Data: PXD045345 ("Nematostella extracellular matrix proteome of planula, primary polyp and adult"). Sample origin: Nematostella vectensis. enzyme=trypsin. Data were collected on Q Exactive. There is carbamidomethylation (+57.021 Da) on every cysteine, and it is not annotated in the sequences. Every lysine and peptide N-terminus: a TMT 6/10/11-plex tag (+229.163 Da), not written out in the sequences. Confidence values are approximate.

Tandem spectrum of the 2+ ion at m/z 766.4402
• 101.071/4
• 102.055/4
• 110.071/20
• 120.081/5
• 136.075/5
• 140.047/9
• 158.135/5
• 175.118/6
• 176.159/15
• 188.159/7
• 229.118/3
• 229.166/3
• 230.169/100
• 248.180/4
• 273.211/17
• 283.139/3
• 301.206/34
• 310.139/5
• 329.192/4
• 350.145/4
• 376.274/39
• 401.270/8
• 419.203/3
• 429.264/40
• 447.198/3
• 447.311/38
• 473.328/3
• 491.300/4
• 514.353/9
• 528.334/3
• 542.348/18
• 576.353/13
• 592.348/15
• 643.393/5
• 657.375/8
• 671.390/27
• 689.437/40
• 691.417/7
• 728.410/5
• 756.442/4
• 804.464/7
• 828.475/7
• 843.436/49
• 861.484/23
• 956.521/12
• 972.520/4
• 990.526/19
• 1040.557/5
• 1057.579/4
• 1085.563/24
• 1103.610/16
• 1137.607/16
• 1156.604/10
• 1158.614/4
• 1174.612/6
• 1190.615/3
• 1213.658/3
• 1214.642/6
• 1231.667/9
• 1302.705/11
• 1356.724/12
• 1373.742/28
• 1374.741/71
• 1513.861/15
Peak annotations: y1 (376.27), y2 (447.31), y3 (576.35), y4 (689.44), y5 (804.46), y6 (861.48), y7 (990.53), y8 (1103.61), y9 (1231.67), b1 (301.21), b2 (429.26), b3 (542.35), b4 (671.39), b5 (728.41), b6 (843.44), b7 (956.52), b8 (1085.56), b9 (1156.60), y7-H2O (972.52), y9-H2O (1213.66), y9-NH3 (1214.64), a1 (273.21), a2 (401.27), a3 (514.35), a4 (643.39), internal DL (229.12), immonium Q (101.07), immonium E (102.06), tag ion (230.17)
Candidates: {"AQLEGDLEAK": "99%"}
Mods: only the fixed ones; Precursor mass error: -0.0 ppm; Bond coverage: 9 of 9; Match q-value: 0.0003; Taxon: Nematostella vectensis; Observed mass: 1530.866 Da; Residues whose order the peaks leave open: none